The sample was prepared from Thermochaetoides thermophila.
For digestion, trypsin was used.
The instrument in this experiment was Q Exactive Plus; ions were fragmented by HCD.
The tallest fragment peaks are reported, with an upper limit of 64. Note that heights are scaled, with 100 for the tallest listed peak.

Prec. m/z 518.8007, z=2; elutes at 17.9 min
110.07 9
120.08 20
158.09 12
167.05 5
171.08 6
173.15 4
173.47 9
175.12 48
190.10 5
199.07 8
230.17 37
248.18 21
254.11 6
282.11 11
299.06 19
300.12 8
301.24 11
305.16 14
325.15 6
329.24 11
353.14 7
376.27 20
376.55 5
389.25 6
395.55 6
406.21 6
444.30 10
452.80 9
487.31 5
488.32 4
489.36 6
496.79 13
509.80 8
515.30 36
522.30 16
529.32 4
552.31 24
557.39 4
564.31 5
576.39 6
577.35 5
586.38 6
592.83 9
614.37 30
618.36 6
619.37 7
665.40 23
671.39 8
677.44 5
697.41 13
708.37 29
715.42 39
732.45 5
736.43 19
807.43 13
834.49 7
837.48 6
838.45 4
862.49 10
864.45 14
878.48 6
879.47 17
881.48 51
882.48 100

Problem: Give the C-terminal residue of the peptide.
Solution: That is arginine (R).

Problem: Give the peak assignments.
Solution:
- 175.12: y1
- 522.30: y4
- 708.37: y6
- 329.24: b1
- 515.30: b3
- 614.37: b4
- 715.42: b5
- 862.49: b6
- 158.09: y1-NH3
- 305.16: y2-NH3
- 406.21: y3-NH3
- 697.41: b5-H2O
- 301.24: a1
- 487.31: a3
- 586.38: a4
- 834.49: a6
- 509.80: precursor-H2O++
- 120.08: immonium F
- 230.17: whole tag

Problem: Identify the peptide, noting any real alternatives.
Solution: (tmt)-VGEVTFR
Chance of being right: 0.98